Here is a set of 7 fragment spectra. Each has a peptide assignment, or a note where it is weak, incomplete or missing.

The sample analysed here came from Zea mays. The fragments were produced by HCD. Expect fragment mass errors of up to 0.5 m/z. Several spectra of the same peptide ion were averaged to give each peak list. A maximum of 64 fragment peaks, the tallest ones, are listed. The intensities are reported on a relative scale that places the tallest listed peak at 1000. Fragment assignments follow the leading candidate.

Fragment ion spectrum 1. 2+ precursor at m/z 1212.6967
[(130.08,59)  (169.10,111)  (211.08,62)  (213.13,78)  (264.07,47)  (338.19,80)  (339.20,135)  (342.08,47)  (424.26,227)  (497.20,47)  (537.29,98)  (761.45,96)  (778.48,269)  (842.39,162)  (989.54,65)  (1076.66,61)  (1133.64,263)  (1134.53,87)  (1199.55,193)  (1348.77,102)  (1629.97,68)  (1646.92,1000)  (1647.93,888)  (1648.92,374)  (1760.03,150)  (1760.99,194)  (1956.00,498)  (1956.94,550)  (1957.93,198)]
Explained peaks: y7+ = 842.39 | y8+ +F = 989.54 | y9+ +S = 1076.66 | y10+ +G = 1133.64 | y15+ = 1646.92 | y16+ +L = 1760.03 | y18+ +PV = 1956.00 | b7+ = 778.48 | b13+ = 1348.77 | y15-NH3+ = 1629.97 | b3-H2O+ = 338.19 | b3-NH3+ = 339.20 | b7-NH3+ = 761.45 | y10+ isotope = 1134.53 | y15+ isotope = 1647.93 | y16+ isotope = 1760.99 | y18+ isotope = 1956.94
What it could be:
#1 KLNLPVLPTTTIGSFPQTVELR (strong, 90%)

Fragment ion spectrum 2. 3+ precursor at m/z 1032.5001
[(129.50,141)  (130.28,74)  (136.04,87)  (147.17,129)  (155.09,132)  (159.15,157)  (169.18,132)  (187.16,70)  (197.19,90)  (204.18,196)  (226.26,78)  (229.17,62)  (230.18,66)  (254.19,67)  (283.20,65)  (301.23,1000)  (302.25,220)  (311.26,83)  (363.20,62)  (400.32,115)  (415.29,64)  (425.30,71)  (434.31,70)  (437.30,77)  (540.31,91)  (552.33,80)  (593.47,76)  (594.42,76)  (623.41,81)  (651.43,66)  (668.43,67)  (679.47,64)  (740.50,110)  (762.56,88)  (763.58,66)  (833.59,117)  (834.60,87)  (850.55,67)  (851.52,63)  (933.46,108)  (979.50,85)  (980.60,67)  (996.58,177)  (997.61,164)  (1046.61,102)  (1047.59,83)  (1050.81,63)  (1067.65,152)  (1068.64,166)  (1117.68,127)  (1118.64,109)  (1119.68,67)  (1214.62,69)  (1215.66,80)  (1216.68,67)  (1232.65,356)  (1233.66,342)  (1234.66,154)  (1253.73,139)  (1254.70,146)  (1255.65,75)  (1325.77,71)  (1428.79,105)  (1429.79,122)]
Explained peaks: y1+ +K = 147.17 | y2+ +G = 204.18 | y3+ +P = 301.23 | y4+ +V = 400.32 | y10+ = 1068.64 | y11+ +W = 1254.70 | y12+ +A = 1325.77 | b2+ +GP = 155.09 | b3+ +V = 254.19 | b9+ = 933.46 | b10+ +L = 1046.61 | b11+ +A = 1117.68 | b12+ +D = 1232.65 | b14+ +PV = 1428.79 | y2-NH3+ = 187.16 | y3-H2O+ = 283.20 | y9-H2O+ = 979.50 | b12-H2O+ = 1214.62 | b12-NH3+ = 1215.66 | a3+ = 226.26 | immonium Y = 136.04 | immonium W = 159.15 | b10+ isotope = 1047.59 | b11+ isotope = 1118.64 | b12-NH3+ isotope = 1216.68 | b12+ isotope = 1233.66 | y11+ isotope = 1255.65
What it could be:
#1 GPVENLADHLADPVNNNAWAYATN[Deamidated]FVPGK (weak, 40%)
#2 GPVENLADHLADPVNN[Deamidated]NAWAYATNFVPGK (very weak, 20%)
#3 GPVENLADHLADPVNNN[Deamidated]AWAYATNFVPGK (very weak, 20%)
#4 GPVENLADHLADPVN[Deamidated]NNAWAYATNFVPGK (very weak, 15%)

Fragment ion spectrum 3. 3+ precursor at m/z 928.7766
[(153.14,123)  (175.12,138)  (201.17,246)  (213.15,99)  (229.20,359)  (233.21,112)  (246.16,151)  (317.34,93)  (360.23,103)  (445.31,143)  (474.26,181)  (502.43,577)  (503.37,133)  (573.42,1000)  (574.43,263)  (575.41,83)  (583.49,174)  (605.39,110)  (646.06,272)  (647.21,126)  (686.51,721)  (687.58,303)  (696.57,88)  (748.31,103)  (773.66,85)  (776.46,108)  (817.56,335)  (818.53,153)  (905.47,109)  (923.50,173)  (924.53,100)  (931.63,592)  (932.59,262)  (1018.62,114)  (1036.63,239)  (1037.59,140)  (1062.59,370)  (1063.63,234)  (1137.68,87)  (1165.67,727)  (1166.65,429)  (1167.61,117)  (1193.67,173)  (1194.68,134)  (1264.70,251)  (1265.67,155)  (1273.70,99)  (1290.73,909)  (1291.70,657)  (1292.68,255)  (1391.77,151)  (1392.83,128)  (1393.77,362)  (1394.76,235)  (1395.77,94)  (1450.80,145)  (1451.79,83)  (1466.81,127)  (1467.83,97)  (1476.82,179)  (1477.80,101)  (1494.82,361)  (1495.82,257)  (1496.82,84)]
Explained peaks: y1+ +R = 175.12 | y3+ +AA = 317.34 | y5+ +GA = 445.31 | y6+ +G = 502.43 | y7+ +A = 573.42 | y8+ +I = 686.51 | y9+ +M = 817.56 | y10+ +N = 931.63 | y11+ +M = 1062.59 | y12+ +M = 1193.67 | y13+ +P = 1290.73 | y13++ = 646.06 | y14+ +T = 1391.77 | y14++ = 696.57 | b6+ = 776.46 | b7+ +F = 923.50 | b8+ +L = 1036.63 | b9+ +E = 1165.67 | b9++ = 583.49 | b10+ +V = 1264.70 | b11+ +E = 1393.77 | b12+ +T = 1494.82 | b12++ = 748.31 | y2-NH3+ = 229.20 | y13-NH3+ = 1273.70 | b7-H2O+ = 905.47 | b8-H2O+ = 1018.62 | b12-H2O+ = 1476.82 | a2+ = 233.21 | a9+ = 1137.68 | y2+ or b4++ = 246.16 | y6+ isotope = 503.37 | y7+ isotope = 574.43 | y8+ isotope = 687.58 | y9+ isotope = 818.53 | b7+ isotope = 924.53 | y10+ isotope = 932.59 | b8+ isotope = 1037.59 | y11+ isotope = 1063.63 | b9+ isotope = 1166.65 | y12+ isotope = 1194.68 | b10+ isotope = 1265.67 | y13+ isotope = 1291.70 | y14+ isotope = 1392.83 | b11+ isotope = 1394.76 | b12-H2O+ isotope = 1477.80 | b12+ isotope = 1495.82
What it could be:
#1 FLDDREFLEVETPMMNMIAGGAAAR (very strong, 99%)

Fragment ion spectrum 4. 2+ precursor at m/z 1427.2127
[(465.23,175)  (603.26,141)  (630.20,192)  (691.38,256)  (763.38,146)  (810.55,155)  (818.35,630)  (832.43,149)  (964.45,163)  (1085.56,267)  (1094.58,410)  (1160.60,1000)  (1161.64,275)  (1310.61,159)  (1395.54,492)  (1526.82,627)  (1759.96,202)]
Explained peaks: y5+ = 691.38 | y15++ = 763.38 | y17+ +SM[Oxidation] = 1759.96 | b4+ = 465.23 | b9+ = 1094.58 | b11-H2O+ = 1310.61
What it could be:
#1 GIFFTQDWVSM[Oxidation]PGVIPVASGGIHVWH (weak, 60%)
#2 something else (weak, 40%)

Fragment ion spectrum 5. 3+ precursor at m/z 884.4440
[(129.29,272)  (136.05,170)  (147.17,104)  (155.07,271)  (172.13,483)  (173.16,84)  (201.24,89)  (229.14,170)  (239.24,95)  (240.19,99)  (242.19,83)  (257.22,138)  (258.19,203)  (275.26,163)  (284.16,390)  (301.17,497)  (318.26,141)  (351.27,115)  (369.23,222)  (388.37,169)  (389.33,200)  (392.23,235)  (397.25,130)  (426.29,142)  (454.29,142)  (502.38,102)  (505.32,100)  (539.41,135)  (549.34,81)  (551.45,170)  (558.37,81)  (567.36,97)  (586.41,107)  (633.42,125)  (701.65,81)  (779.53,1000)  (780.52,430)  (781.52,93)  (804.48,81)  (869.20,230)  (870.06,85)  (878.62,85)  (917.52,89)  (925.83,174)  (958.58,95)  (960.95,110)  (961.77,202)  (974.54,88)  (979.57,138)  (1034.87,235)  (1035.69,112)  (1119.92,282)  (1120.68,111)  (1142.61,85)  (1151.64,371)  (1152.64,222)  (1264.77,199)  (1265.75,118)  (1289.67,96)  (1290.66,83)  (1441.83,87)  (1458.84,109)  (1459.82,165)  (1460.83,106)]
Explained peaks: y1+ +K = 147.17 | y2+ +Q = 275.26 | y3+ +L = 388.37 | y4+ +Y = 551.45 | y6+ +PM = 779.53 | y7+ +V = 878.62 | y8+ +T = 979.57 | y10+ +GD = 1151.64 | y11+ +L = 1264.77 | y12++ +H = 701.65 | y13+ +G = 1458.84 | y15++ +YD = 869.20 | y16++ +I = 925.83 | y17++ +A = 960.95 | y18++ +F = 1034.87 | y20++ +GL = 1119.92 | b2+ +GN = 172.13 | b3+ +E = 301.17 | y2-H2O+ = 257.22 | y2-NH3+ = 258.19 | y13-NH3+ = 1441.83 | b3-NH3+ = 284.16 | b4-NH3+ = 397.25 | b5-NH3+ = 454.29 | b6-NH3+ = 567.36 | immonium Y = 136.05 | y6+ isotope = 780.52 | y10+ isotope = 1152.64 | y11+ isotope = 1265.75
What it could be:
#1 GNELGLFAIYDGHLGDTVPMYLQK (very strong, 99%)

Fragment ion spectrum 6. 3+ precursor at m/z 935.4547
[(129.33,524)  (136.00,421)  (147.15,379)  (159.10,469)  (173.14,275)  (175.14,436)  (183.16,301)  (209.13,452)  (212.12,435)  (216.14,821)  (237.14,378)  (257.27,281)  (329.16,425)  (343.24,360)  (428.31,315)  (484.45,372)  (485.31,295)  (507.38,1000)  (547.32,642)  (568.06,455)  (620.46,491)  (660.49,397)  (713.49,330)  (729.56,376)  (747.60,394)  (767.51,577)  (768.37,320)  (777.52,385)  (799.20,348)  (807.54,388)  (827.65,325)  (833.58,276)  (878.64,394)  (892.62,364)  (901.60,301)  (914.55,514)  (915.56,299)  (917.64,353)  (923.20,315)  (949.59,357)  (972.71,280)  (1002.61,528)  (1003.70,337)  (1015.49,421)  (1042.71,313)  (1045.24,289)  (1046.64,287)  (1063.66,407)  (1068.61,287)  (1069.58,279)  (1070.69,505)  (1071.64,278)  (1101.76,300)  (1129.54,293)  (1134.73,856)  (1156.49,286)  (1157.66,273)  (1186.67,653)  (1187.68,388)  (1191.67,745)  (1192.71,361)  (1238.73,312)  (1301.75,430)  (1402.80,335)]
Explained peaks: y1+ +K = 147.15 | y4+ +C[Carbamidomethyl]TV = 507.38 | y5+ +I = 620.46 | y6+ +F = 767.51 | y7+ +F = 914.55 | y8+ +Q = 1042.71 | y10+ +GS = 1186.67 | y11+ +N[Deamidated] = 1301.75 | y14++ +PNT = 807.54 | b2+ +HV = 237.14 | b6+ = 547.32 | b7+ +L = 660.49 | b8+ +S = 747.60 | b9+ +M = 878.64 | b10+ +A = 949.59 | b11+ +N = 1063.66 | b12+ +A = 1134.73 | b12++ = 568.06 | b13+ +G = 1191.67 | b8-H2O+ = 729.56 | b11-NH3+ = 1046.64 | y21++ or y9+ = 1129.54 | y12+ or b15+ = 1402.80 | y6+ isotope = 768.37 | y7+ isotope = 915.56 | y10+ isotope = 1187.68 | b13+ isotope = 1192.71
What it could be:
#1 HVGPGVLSMANAGPNTN[Deamidated]GSQFFIC[Carbamidomethyl]TVK (strong, 95%)

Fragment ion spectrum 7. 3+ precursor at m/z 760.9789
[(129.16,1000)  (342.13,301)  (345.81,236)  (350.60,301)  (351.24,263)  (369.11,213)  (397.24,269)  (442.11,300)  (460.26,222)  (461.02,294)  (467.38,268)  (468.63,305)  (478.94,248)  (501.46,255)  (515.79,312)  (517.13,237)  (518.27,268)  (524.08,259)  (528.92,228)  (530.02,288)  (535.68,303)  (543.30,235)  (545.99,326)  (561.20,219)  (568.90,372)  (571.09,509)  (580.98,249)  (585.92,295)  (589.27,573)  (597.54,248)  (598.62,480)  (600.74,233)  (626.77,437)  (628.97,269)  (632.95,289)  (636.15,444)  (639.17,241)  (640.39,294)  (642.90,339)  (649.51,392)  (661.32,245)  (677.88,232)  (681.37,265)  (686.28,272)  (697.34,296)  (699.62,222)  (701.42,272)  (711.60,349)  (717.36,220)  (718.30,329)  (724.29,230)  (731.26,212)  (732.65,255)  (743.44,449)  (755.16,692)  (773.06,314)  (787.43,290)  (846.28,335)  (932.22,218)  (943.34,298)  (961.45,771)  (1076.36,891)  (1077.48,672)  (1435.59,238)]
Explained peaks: y4+ = 460.26 | y5+ +E = 589.27 | y6+ +Q = 717.36 | y8+ +DE = 961.45 | y12+ = 1435.59 | y18+++ = 699.62 | b7+ = 731.26 | b4-NH3+ = 369.11 | b13++ or y12++ = 718.30 | b8+ or y7+ = 846.28 | b9-H2O+ or y8-H2O+ = 943.34 | b10+ or y9+ = 1076.36 | prec-H2O+++ = 755.16
What it could be:
#1 KGSLDDDDDDEDDEQEANKK (strong, 90%)